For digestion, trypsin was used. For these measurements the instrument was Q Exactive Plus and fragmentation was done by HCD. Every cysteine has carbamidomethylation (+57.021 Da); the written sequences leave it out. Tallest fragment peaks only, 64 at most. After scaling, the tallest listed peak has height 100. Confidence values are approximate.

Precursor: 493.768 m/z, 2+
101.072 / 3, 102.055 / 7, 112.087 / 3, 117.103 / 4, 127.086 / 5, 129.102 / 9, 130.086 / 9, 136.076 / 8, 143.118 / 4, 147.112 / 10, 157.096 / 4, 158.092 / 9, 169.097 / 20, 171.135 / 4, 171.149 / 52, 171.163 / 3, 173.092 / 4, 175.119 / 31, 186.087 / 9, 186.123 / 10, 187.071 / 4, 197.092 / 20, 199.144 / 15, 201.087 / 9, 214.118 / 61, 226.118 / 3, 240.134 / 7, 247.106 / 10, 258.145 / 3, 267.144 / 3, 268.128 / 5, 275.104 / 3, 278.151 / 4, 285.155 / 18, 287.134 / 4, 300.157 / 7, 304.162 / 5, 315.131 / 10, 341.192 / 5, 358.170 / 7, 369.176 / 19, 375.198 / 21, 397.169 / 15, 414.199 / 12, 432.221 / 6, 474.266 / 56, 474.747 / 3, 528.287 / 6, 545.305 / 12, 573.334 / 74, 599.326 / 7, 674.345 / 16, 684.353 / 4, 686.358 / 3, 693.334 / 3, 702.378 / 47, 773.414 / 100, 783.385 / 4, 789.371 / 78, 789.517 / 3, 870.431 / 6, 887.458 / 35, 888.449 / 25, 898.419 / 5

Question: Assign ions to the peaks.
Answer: 175.119 -> y1+ +R; 304.162 -> y2+ +E; 375.198 -> y3+ +A; 474.266 -> y4+ +V; 573.334 -> y5+ +V; 702.378 -> y6+ +E; 773.414 -> y7+ +A; 887.458 -> y8+ +N; 214.118 -> b2+ +VN; 285.155 -> b3+ +A; 414.199 -> b4+ +E; 158.092 -> y1-NH3+; 287.134 -> y2-NH3+; 358.170 -> y3-NH3+; 870.431 -> y8-NH3+; 197.092 -> b2-NH3+; 267.144 -> b3-H2O+; 268.128 -> b3-NH3+; 397.169 -> b4-NH3+; 186.123 -> a2+; 173.092 -> internal-AE-CO; 186.087 -> internal-NA; 201.087 -> internal-AE; 300.157 -> internal-AEV; 315.131 -> internal-NAE; 102.055 -> E immonium; 112.087 -> R-NH3 immonium

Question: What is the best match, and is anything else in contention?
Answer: VNAEVVAER
Estimated confidence: 0.99
Further peaks fit a co-eluting peptide: VVDELQER, 2+, precursor 494.26. Ions: 199.144 -> b2+; 432.221 -> y3+; 545.305 -> y4+; 674.345 -> y5+; 684.353 -> b6+; 789.371 -> y6+